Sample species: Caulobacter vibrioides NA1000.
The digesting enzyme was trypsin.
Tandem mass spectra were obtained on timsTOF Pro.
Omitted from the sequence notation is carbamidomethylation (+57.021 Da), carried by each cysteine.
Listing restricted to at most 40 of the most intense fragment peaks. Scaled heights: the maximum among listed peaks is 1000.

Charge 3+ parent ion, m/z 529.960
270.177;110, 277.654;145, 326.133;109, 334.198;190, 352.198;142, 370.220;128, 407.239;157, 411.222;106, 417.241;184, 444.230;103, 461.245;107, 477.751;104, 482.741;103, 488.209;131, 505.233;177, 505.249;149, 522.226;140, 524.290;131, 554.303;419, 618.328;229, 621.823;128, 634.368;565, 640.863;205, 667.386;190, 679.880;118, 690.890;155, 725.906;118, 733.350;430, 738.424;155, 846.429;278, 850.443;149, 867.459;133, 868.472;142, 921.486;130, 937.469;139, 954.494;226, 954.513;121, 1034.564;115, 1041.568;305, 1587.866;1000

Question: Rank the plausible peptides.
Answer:
* HAVVNISEAIHAAAGK 99%

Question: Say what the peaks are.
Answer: parent = 1587.87, b6 = 634.37, y6 = 554.30, y10 = 954.49, y13^2 = 640.86, y7^2 = 334.20, y7 = 667.39, y5 = 417.24, b4 = 407.24, y8 = 738.42, b8 = 850.44, y6^2 = 277.65, b7-H2O^2 = 352.20, y10-NH3 = 937.47, y9 = 867.46, parent-NH3^3 = 524.29, b9 = 921.49, b12^2 = 621.82, y15^2 = 725.91, b10 = 1034.56, b9^2 = 461.25, y10^2 = 477.75